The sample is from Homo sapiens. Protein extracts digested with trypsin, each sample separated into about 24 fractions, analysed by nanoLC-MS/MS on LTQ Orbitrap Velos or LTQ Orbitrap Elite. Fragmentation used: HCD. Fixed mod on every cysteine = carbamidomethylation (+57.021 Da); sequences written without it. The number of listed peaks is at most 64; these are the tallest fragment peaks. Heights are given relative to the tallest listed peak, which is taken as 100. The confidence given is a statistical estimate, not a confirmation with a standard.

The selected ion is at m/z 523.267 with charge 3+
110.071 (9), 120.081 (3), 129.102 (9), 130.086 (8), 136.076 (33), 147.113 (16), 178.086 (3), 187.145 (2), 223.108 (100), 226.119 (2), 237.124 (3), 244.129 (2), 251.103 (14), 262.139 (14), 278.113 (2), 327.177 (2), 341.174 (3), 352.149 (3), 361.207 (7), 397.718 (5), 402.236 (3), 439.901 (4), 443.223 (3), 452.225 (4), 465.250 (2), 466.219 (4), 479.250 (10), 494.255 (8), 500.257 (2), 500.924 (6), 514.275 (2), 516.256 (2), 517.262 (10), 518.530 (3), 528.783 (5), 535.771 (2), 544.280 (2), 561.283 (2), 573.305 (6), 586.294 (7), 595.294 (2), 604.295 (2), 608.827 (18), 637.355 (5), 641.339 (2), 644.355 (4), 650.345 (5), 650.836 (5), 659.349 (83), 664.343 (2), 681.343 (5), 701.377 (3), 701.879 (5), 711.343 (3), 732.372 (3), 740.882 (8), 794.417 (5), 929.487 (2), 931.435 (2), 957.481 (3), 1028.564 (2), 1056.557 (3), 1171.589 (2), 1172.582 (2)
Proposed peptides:
1. SYTASRQHLYVDK (secure)
Modified residues: none
Molecular formula: C69H106N20O22
Share of listed intensity explained: 77%
Bond coverage: 8 of 12
Species: Homo sapiens
Precursor neutral mass: 1566.779 Da
Order taken from the database: S5-H8, L9-Y10
Peaks accounted for: 147.113 [y(1)], 262.139 [y(2)], 361.207 [y(3)], 637.355 [y(5)], 573.305 [y(9)^2], 608.827 [y(10)^2], 659.349 [y(11)^2], 439.901 [y(11)^3], 740.882 [y(12)^2], 494.255 [y(12)^3], 251.103 [b(2)], 352.149 [b(3)], 931.435 [b(8)], 466.219 [b(8)^2], 604.295 [b(10)^2], 711.343 [b(12)^2], 129.102 [y(1)-H2O], 130.086 [y(1)-NH3], 244.129 [y(2)-H2O], 443.223 [y(7)-NH3^2], 650.345 [y(11)-H2O^2], 650.836 [y(11)-NH3^2], 732.372 [y(12)-NH3^2], 595.294 [b(10)-H2O^2], 223.108 [a(2)], 517.262 [parent-H2O^3], 110.071 [imm(H)], 136.076 [imm(Y)]